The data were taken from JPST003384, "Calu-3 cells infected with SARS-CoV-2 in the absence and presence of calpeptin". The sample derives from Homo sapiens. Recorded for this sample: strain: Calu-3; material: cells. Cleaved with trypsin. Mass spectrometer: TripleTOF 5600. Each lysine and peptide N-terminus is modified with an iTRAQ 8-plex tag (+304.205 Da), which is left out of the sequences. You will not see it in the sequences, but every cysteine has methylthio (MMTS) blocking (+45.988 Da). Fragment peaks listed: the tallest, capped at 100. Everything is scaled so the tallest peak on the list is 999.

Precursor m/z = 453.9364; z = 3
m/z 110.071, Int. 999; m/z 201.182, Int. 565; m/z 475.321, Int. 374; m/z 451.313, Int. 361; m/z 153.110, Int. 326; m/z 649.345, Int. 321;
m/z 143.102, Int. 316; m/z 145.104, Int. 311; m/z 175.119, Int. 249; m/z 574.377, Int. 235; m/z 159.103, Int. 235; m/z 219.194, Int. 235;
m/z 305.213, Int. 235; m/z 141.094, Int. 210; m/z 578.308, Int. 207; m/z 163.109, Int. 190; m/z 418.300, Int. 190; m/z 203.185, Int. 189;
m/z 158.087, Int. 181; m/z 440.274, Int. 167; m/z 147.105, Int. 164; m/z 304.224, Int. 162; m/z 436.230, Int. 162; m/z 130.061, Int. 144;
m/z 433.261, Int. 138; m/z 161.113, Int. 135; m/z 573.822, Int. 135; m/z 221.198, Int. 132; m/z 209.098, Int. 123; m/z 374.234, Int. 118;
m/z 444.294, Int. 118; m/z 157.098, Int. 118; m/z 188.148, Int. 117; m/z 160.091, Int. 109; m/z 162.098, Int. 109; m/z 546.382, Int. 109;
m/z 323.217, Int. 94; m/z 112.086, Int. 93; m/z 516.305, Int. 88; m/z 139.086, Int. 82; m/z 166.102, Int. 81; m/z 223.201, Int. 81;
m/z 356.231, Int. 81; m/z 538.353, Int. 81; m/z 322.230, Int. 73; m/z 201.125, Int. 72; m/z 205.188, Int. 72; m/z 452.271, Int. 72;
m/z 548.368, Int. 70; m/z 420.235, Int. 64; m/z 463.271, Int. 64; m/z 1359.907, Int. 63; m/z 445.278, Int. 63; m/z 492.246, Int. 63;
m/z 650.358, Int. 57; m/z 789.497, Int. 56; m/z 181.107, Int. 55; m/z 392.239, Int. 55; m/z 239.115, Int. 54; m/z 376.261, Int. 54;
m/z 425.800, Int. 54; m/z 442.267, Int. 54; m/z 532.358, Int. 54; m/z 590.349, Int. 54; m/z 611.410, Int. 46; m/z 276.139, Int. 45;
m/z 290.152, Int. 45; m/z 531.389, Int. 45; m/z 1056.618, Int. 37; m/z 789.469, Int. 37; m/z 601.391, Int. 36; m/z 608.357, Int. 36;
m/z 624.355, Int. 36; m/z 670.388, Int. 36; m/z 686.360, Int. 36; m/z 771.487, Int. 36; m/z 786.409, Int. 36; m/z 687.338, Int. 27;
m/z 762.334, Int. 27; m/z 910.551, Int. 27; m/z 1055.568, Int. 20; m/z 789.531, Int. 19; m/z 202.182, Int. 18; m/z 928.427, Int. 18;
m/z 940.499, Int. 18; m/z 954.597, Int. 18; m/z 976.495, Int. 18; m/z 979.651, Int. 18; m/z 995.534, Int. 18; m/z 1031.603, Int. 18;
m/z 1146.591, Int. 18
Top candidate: IGVHAFQQR
Certainty: possible, 60%
Peak identities:
- 110.07: immonium H
- 112.09: immonium R-17
- 175.12: y1
- 305.21: intact tag
- 356.23: b4(2+)
- 418.30: b1
- 475.32: b2
- 578.31: y4
- 649.35: y5
- 786.41: y6